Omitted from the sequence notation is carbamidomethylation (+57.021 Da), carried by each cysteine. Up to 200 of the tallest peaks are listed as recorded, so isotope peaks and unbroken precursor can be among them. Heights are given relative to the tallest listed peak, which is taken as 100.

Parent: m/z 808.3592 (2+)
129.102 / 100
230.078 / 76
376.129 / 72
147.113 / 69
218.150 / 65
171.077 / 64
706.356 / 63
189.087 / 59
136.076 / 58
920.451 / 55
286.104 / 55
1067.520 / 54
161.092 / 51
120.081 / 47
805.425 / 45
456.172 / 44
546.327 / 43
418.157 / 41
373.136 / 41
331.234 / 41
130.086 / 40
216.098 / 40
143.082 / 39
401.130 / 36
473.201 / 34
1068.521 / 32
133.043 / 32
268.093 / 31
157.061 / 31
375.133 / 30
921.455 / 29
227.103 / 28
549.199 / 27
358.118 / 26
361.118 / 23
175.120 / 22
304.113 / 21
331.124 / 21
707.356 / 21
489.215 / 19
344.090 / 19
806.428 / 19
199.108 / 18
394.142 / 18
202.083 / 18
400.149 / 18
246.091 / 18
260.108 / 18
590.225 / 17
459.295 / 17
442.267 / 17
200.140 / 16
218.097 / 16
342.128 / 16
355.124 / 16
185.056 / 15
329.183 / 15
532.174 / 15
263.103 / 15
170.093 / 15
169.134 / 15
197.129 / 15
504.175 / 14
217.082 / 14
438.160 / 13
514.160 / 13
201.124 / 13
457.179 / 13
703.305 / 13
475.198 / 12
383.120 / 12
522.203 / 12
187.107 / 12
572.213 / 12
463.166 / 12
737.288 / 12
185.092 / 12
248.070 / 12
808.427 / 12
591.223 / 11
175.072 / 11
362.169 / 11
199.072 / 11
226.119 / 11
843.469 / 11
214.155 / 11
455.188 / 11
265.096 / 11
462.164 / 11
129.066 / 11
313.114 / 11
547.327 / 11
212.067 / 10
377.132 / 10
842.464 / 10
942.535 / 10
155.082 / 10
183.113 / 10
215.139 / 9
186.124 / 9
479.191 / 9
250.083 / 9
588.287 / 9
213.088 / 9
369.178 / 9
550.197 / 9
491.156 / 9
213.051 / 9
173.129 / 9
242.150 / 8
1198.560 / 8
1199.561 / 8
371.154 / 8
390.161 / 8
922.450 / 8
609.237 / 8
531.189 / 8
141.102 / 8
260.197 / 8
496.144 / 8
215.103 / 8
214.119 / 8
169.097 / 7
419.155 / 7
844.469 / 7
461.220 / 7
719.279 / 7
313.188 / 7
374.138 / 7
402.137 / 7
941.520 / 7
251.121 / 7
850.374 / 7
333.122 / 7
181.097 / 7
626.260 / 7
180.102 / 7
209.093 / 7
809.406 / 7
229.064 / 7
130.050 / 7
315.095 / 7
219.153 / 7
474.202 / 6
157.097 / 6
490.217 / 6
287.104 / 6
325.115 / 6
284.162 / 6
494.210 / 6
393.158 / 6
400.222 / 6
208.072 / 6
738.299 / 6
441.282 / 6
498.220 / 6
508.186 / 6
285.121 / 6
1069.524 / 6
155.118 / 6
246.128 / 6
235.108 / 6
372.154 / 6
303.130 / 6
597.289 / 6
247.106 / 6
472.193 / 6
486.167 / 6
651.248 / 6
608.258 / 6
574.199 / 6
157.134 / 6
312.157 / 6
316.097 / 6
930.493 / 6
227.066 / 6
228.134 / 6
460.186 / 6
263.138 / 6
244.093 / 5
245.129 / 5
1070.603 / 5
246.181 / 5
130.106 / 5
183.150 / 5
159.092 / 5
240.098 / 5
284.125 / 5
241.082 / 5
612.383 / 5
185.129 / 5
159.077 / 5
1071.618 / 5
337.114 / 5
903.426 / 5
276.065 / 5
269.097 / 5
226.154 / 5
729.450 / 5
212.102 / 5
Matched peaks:
147.113 → y1 +K
218.150 → y2 +A
331.234 → y3 +I
459.295 → y4 +Q
546.327 → y5 +S
706.356 → y6 +C
805.425 → y7 +V
920.451 → y8 +D
1067.520 → y9 +F
1198.560 → y10 +M
189.087 → b2 +ST
304.113 → b3 +D
418.157 → b4 +N
549.199 → b5 +M
129.102 → y1-H2O
130.086 → y1-NH3
200.140 → y2-H2O
201.124 → y2-NH3
441.282 → y4-H2O
442.267 → y4-NH3
903.426 → y8-NH3
171.077 → b2-H2O
286.104 → b3-H2O
400.149 → b4-H2O
401.130 → b4-NH3
531.189 → b5-H2O
532.174 → b5-NH3
161.092 → a2
390.161 → a4
313.114 → int. TDN-H2O
313.188 → int. QIA
329.183 → int. SQI
331.124 → int. TDN
358.118 → int. CSQ-H2O
361.118 → int. DNM
362.169 → int. FDV
375.133 → int. DVC
376.129 → int. CSQ
393.158 → int. NMF
394.142 → int. MFD
400.222 → int. SQIA
462.164 → int. TDNM
475.198 → int. VCSQ
489.215 → int. CSQI
508.186 → int. DNMF
522.203 → int. FDVC
120.081 → imm(F)
133.043 → imm(C(cam))
130.106 → y1-H2O iso1
219.153 → y2 iso1
287.104 → b3-H2O iso1
377.132 → int. CSQ iso1
402.137 → b4-NH3 iso1
490.217 → int. CSQI iso1
547.327 → y5 iso1
550.197 → b5 iso1
707.356 → y6 iso1
806.428 → y7 iso1
921.455 → y8 iso1
922.450 → y8 iso2
1068.521 → y9 iso1
1069.524 → y9 iso2
1199.561 → y10 iso1
Sequences that fit:
1. STDNMFDVCSQIAK - 99%
Chemical formula: C66H106N18O25S2
Monoisotopic mass: 1614.7018 Da
Cleavages seen: 12 of 13
Protein match: Pyruvate kinase (pyk, Q73JX8)
Neutral mass: 1614.704 Da

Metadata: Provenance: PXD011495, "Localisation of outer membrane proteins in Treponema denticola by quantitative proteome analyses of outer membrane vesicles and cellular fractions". This sample is of Treponema denticola ATCC 35405 origin. Conditions of this sample: strain: ATCC 35405. The digestion used trypsin. Fragmentation: HCD; instrument: Q Exactive.